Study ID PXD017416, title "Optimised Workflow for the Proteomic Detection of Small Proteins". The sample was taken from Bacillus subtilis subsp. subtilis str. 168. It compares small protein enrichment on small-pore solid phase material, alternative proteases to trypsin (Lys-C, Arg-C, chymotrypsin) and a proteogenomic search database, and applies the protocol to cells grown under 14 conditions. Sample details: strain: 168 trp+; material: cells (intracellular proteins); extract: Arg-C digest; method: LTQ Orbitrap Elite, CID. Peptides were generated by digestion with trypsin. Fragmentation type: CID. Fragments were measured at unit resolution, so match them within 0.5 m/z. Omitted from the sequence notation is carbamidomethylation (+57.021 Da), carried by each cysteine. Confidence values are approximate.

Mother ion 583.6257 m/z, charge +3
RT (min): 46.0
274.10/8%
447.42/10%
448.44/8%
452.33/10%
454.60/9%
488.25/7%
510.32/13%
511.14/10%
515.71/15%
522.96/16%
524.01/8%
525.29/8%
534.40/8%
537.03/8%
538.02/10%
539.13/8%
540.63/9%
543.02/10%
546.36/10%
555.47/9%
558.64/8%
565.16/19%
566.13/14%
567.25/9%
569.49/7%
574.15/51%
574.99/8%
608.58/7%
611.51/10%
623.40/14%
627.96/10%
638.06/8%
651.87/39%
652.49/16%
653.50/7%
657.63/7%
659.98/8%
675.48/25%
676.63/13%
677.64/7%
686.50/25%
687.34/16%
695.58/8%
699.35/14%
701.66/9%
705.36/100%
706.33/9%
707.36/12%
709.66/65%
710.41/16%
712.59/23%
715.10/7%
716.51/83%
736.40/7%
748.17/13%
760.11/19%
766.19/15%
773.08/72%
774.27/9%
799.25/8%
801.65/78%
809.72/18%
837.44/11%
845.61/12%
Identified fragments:
546.36: y5
675.48: y6 +E
845.61: y8 +AV
522.96: y10++ +AK
651.87: y12++ +EE
716.51: y13++ +E
773.08: y14++ +L
801.65: y15++ +G
447.42: b4
705.36: b6 +EE
488.25: b9++ +AKA
538.02: b10++ +V
659.98: b12++ +ED
695.58: b13++ +A
676.63: y6 M+1
706.33: b6 M+1
Top candidate: FGLEEEAKAVEDAVNK (very strong)
Modifications: none; Monoisotopic mass: 1747.8628 Da; Backbone bonds with an ion: 11 of 15; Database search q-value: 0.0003; From protein: 3-isopropylmalate dehydrogenase (leuB, P05645); Protein positions: 310-325; Species: Bacillus subtilis; Stretches of unproven order: A7-K8, V14-K16